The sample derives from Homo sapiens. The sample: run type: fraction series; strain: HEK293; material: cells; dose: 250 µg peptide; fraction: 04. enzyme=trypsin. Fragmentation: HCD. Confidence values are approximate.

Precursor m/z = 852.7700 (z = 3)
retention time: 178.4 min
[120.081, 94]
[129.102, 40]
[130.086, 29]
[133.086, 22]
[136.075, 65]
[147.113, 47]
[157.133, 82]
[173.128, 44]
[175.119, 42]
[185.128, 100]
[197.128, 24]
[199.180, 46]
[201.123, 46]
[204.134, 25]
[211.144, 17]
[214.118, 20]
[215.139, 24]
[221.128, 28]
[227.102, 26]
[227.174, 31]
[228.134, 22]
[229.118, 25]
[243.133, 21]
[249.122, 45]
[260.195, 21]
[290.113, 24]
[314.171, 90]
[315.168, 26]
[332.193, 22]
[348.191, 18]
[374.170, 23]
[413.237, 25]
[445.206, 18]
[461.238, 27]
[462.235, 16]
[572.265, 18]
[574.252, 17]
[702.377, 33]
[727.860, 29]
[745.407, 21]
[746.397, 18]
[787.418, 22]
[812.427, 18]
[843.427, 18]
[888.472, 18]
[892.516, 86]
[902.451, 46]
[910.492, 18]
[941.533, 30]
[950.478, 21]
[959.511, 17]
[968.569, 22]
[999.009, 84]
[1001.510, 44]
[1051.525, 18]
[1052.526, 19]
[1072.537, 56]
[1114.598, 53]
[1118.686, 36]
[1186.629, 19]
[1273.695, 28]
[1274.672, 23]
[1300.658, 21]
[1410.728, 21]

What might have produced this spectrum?
ALEVFPEFAAAHSNLASVLQQ[+0.9840]QGK
Assignment confidence: strong
Alternative assignments: ALEVFPEFAAAHSNLASVLQQQ[+0.9840]GK - very weak
The fragments leave the site open.

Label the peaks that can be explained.
120.081 → F immonium
129.102 → y1-H2O
130.086 → y1-NH3
147.113 → y1
157.133 → a2
185.128 → b2
201.123 → EV-CO internal
204.134 → y2
214.118 → AAA internal
215.139 → LE-CO internal
227.102 → PE internal
228.134 → NL internal
229.118 → EV internal
243.133 → LE internal
314.171 → b3
315.168 → y3-NH3
332.193 → y3
374.170 → FPE internal
413.237 → b4
445.206 → PEFA internal
461.238 → y4
572.265 → y5-NH3
702.377 → y6
812.427 → y16^2
888.472 → y8
950.478 → y18^2
959.511 → y9
999.009 → y19^2
1072.537 → y20^2
1186.629 → y11
1410.728 → y13

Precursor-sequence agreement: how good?
theoretical_mz=852.7746; error=-5.4 ppm.